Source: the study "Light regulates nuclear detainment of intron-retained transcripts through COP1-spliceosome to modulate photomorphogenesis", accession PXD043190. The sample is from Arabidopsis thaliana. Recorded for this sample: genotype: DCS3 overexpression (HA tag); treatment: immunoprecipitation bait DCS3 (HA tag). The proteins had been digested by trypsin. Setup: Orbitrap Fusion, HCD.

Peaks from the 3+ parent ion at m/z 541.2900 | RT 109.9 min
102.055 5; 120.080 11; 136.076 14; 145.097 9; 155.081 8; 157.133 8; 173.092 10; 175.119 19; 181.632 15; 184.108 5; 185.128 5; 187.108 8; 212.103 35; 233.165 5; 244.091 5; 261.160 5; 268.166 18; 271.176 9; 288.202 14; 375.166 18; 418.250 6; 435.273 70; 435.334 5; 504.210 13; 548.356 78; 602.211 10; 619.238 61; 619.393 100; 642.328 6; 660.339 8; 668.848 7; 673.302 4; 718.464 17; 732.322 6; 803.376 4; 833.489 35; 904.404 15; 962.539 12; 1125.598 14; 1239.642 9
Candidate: ATLPNYEDVALFLR
How sure: secure
Other candidates: -
Calculated mass: 1620.8512 Da; Mass error: -1.8 ppm; Intensity explained: 92%; Cleavages seen: 12 of 13; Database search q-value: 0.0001; Precursor neutral mass: 1620.848 Da
Identified fragments: 102.055 -> Imm-E, 120.080 -> Imm-F, 136.076 -> Imm-Y, 145.097 -> a2, 155.081 -> b2-H2O, 157.133 -> internal AL-CO, 173.092 -> b2, 175.119 -> y1, 184.108 -> internal PN-CO, 185.128 -> internal AL, 212.103 -> internal PN, 233.165 -> internal LF-CO, 261.160 -> internal LF, 268.166 -> b3-H2O, 271.176 -> y2-NH3, 288.202 -> y2, 375.166 -> internal PNY, 418.250 -> y3-NH3, 435.273 -> y3, 504.210 -> internal PNYE, 548.356 -> y4, 619.238 -> internal PNYED, 619.393 -> y5, 642.328 -> b6-H2O, 660.339 -> b6, 668.848 -> y11^2+, 718.464 -> y6, 833.489 -> y7, 904.404 -> b8, 962.539 -> y8, 1125.598 -> y9, 1239.642 -> y10